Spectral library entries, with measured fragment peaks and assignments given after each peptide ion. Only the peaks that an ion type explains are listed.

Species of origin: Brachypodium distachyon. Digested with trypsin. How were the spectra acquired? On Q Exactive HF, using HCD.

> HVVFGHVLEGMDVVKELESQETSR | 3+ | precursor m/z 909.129
```text
110.072=536 = immonium H;
120.081=156 = immonium F;
175.119=152 = y1;
209.140=881 = a2;
237.135=1000 = b2;
318.192=296 = b3-H2O;
336.203=274 = b3;
363.200=89 = y3;
441.225=98 = int. VFGH;
483.276=100 = b4;
538.290=94 = b10^2;
540.292=154 = b5;
603.803=217 = b11^2;
661.322=479 = b12^2;
677.351=83 = b6;
707.329=265 = y6;
710.856=134 = b13^2;
760.391=66 = b14^2;
776.421=112 = b7;
836.378=210 = y7;
888.960=103 = b16^2;
949.454=293 = y8;
975.466=85 = y17^2;
1018.540=65 = b9;
1078.504=455 = y9;
1093.544=70 = y19^2;
1122.057=132 = y20^2;
1195.602=171 = y21^2;
1206.596=368 = b11;
1245.127=379 = y22^2;
1305.665=171 = y11;
1321.649=101 = b12;
1404.716=62 = y12;
1420.714=107 = b13;
1519.768=155 = b14;
1707.820=89 = y15;
1949.950=71 = y17
```
Posterior probability: 99%